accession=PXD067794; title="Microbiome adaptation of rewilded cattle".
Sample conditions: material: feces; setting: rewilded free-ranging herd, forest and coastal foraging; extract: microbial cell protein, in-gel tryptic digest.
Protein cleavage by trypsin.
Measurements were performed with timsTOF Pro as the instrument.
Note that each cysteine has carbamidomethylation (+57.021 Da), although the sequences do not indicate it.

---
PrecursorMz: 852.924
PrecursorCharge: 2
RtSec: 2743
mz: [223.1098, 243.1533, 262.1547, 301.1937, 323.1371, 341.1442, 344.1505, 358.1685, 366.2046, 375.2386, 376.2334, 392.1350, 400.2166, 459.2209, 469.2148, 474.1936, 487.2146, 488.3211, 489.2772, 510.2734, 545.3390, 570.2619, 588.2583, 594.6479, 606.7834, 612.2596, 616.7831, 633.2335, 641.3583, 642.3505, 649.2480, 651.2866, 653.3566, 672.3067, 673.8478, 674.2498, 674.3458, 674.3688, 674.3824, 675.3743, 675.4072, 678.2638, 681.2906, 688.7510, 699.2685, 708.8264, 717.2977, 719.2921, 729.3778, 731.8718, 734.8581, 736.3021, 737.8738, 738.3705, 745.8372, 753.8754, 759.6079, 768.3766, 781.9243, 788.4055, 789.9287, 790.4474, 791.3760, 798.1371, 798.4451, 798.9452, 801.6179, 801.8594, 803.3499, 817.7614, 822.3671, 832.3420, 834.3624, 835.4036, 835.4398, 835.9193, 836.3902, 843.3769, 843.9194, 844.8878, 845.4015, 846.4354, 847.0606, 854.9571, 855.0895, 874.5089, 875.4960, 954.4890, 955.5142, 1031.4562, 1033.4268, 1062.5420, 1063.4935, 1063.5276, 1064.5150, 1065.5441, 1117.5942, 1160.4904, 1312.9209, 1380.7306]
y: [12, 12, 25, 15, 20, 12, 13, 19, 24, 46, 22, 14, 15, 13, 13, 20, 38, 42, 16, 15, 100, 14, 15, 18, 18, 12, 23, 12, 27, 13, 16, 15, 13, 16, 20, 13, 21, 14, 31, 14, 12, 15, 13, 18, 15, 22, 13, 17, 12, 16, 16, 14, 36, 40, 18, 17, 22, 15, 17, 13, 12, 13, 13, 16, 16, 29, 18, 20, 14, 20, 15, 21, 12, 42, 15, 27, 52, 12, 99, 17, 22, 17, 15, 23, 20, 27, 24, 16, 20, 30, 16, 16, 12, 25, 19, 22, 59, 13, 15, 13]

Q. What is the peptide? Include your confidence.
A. ETQQTENSLEGLISR (confidence 0.99)

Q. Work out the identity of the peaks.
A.
m/z 262.15: y2
m/z 341.14: b3-H2O
m/z 375.24: y3
m/z 459.22: a4
m/z 487.21: b4
m/z 488.32: y4
m/z 545.34: y5
m/z 570.26: b5-H2O
m/z 588.26: b5
m/z 673.85: y12++
m/z 674.35: y12++ isotope
m/z 674.38: y6
m/z 717.30: b6
m/z 729.38: y13-NH3++
m/z 737.87: y13++
m/z 738.37: y13++ isotope
m/z 788.41: y14++
m/z 843.92: prec-H2O++
m/z 874.51: y8
m/z 1031.46: b9
m/z 1117.59: y10
m/z 1160.49: b10